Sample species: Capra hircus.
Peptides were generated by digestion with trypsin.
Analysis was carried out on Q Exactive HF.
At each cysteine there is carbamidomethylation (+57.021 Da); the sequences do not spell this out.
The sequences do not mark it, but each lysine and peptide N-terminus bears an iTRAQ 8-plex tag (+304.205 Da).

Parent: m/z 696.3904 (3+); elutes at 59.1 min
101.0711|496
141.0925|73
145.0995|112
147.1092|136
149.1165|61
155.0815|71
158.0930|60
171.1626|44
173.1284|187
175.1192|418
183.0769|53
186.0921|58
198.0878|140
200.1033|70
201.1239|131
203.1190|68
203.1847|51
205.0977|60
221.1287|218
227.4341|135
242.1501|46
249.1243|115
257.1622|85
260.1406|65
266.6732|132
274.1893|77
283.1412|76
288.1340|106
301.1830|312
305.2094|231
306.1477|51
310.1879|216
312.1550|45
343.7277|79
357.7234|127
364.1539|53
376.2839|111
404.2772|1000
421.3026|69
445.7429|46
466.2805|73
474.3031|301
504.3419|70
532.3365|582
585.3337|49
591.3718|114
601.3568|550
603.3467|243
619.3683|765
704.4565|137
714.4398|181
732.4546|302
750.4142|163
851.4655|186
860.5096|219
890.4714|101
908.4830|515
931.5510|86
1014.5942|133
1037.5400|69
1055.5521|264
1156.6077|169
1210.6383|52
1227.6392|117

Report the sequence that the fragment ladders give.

Precursor: m/z 696.3904; charge: 3+; neutral mass: 2086.149 Da.

y fragments, read from the C-terminus, starting with one water and one proton (19.018):
y1 175.1192: +156.1014 = R
y2 274.1893: +99.0701 = V
y4 474.3031: +200.1138 = a gap that may be L/I + S, or T + V (this step gives no order)
y5 603.3467: +129.0436 = E
y6 750.4142: +147.0675 = F
y7 851.4655: +101.0513 = T
y8 908.4830: +57.0175 = G
y9 1055.5521: +147.0691 = F
y10 1156.6077: +101.0556 = T
y11 1227.6392: +71.0315 = A
Step from the last y ion to MH+: 859.52 = a gap, left open

b series, read from the N-terminus, starting from a proton (1.007):
b1 404.2772: +403.2699 = V with the terminal +304.21
b2 532.3365: +128.0593 = Q
b3 619.3683: +87.0318 = S
b4 732.4546: +113.0863 = L/I
b5 860.5096: +128.0550 = Q
b6 931.5510: +71.0414 = A

Sequence with mass gaps: VQSLQATFGTFE<gap 200.1138>VR. Any L could be I.

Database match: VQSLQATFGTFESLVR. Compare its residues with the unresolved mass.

Gap 200.1138 -> SL (200.116)
Its calculated mass is 2086.137 Da, and the precursor gives 2086.149.

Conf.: good, 90%
Explained peaks:
175.1192  y1
274.1893  y2
474.3031  y4
603.3467  y5
750.4142  y6
851.4655  y7
908.4830  y8
1055.5521  y9
1156.6077  y10
1227.6392  y11
404.2772  b1
532.3365  b2
619.3683  b3
732.4546  b4
860.5096  b5
931.5510  b6
158.0930  y1-NH3
257.1622  y2-NH3
585.3337  y5-H2O
890.4714  y8-H2O
445.7429  y8-H2O 2+
1037.5400  y9-H2O
601.3568  b3-H2O
714.4398  b4-H2O
1014.5942  b7-H2O
376.2839  a1
504.3419  a2
591.3718  a3
704.4565  a4
173.1284  int. SL-CO
200.1033  int. QA
201.1239  int. SL
205.0977  int. FG
221.1287  int. TF-CO
242.1501  int. LQ
249.1243  int. TF
101.0711  Q immonium